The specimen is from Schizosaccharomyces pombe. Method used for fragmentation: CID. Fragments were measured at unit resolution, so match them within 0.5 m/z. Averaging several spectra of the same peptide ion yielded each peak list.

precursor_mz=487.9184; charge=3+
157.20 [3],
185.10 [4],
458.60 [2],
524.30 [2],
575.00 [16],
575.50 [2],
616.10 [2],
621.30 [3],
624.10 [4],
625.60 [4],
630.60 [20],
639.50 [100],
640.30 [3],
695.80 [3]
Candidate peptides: {"ALETLFNELM(+15.99)HK": "90%"}
Modifications: oxidation on M10 | Elemental formula: C65H104N16O20S | Calculated mass: 1460.7334 Da | Share of listed intensity explained: 88% | Source protein: Mannose-6-phosphate isomerase (pmi40, O43014) | Location: 179-190
Peak labels: y8²⁺ = 524.30 | y9²⁺ = 575.00 | y10²⁺ = 639.50 | y11²⁺ = 695.80 | b2 = 185.10 | y10-H2O²⁺ = 630.60 | a2 = 157.20